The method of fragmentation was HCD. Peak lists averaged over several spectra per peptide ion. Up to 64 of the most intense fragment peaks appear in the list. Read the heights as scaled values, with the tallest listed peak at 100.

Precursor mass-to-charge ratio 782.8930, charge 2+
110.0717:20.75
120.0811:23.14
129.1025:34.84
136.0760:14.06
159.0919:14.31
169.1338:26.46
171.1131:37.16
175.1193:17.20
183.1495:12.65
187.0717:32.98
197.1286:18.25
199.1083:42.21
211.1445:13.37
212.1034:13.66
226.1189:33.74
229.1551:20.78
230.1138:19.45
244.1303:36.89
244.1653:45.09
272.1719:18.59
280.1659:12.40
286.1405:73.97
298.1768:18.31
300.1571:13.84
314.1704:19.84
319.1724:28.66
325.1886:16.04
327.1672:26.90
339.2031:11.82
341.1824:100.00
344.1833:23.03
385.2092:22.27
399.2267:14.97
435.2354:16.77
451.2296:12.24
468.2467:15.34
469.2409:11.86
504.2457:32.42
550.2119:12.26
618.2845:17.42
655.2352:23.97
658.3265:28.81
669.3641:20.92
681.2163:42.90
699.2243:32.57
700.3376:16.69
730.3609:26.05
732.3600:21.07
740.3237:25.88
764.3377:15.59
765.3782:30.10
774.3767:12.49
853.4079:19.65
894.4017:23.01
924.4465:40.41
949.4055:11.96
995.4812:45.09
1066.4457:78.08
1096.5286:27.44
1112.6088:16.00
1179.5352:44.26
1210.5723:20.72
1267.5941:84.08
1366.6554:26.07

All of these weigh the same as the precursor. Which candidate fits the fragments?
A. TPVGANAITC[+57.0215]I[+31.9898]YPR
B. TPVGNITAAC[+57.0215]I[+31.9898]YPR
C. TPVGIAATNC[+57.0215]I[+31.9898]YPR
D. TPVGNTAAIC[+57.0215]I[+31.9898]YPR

TPVGNTAAIC[+57.0215]I[+31.9898]YPR, candidate D.

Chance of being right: 0.99
What each peak is: 175.12 y1 | 272.17 y2 | 435.24 y3 | 740.32 y5 | 853.41 y6 | 924.45 y7 | 995.48 y8 | 1096.53 y9 | 1210.57 y10 | 1267.59 y11 | 1366.66 y12 | 732.36 y13++ | 199.11 b2 | 298.18 b3 | 469.24 b5 | 280.17 b3-H2O | 451.23 b5-H2O | 171.11 a2 | 774.38 p-NH3++ | 226.12 internal-TAA-H2O | 244.13 internal-TAA | 136.08 immonium Y